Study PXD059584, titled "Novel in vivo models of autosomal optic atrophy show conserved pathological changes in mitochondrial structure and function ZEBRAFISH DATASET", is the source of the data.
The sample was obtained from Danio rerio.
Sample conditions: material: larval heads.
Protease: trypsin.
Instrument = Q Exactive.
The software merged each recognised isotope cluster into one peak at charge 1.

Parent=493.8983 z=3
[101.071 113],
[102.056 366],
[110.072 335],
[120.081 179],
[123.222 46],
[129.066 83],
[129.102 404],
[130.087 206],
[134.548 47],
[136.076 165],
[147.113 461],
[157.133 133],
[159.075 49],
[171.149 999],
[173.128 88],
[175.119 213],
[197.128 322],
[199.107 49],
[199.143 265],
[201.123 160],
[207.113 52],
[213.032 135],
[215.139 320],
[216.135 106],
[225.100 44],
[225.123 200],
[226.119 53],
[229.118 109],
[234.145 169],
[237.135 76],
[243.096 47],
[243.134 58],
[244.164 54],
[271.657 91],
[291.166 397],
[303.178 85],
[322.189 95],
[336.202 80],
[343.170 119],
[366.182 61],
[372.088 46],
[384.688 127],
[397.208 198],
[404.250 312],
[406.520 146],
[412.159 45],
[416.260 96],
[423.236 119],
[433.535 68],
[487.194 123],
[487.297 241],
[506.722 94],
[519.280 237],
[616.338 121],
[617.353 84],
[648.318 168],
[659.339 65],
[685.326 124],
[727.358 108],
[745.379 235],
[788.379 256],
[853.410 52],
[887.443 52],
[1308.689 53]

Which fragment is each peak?
147.113 [y1], 234.145 [y2], 291.166 [y3], 404.250 [y4], 519.280 [y5], 648.318 [y6], 199.143 [b2], 336.202 [b3], 423.236 [b4], 685.326 [b6], 343.170 [b6^2+], 129.102 [y1-18], 130.087 [y1-17], 216.135 [y2-18], 171.149 [a2], 201.123 [DI-28 internal], 225.100 [HS internal], 229.118 [DI internal], 237.135 [VH internal], 487.194 [HSFD internal], 102.056 [immonium E], 110.072 [immonium H], 120.081 [immonium F]

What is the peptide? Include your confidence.
VVHSFDM(+15.99)EDIGSK
Match confidence: 0.99